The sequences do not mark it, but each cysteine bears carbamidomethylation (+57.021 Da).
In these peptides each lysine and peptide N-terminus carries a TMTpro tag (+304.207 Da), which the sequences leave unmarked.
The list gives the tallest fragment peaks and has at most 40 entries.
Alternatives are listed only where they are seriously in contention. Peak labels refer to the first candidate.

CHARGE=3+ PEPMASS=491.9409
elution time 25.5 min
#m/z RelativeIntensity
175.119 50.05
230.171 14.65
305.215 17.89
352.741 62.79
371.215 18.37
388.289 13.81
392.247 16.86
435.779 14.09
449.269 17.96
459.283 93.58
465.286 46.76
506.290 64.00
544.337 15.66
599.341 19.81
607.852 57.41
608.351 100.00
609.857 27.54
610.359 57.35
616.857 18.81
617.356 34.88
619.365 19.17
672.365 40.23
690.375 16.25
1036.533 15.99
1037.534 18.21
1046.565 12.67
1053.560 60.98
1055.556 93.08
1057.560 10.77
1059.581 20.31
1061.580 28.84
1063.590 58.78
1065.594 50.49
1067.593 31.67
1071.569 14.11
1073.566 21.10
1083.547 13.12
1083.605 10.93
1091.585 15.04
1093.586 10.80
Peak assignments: 175.119 = y1 | 305.215 = intact tag | 352.741 = y3^2+ | 392.247 = b1 | 435.779 = y5-H3PO4^2+ | 449.269 = b2 | 459.283 = precursor-H3PO4^3+ | 506.290 = b3 | 672.365 = b5-H3PO4
Rank 1: SGGPS[Phospho]PKR
Probability correct: 99%
Formula: C48[13C]14H107N14[15N]4O20P
Monoisotopic mass: 1472.7998 Da
Matched intensity: 28%
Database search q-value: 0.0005
Source protein: RNA binding motif protein, X-linked-like-1 (RBMXL1, Q96E39)
Protein positions: 157-164
Organism: Homo sapiens
Neutral mass: 1472.801 Da
Order not fixed by the main ion series: P4-S5, P6-K7

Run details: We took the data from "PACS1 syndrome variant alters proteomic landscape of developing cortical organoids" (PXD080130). Species of origin: Homo sapiens. The sample: material: cortical organoids. Proteolytic enzyme: trypsin. Instrument: Orbitrap Fusion Lumos; fragmentation: HCD.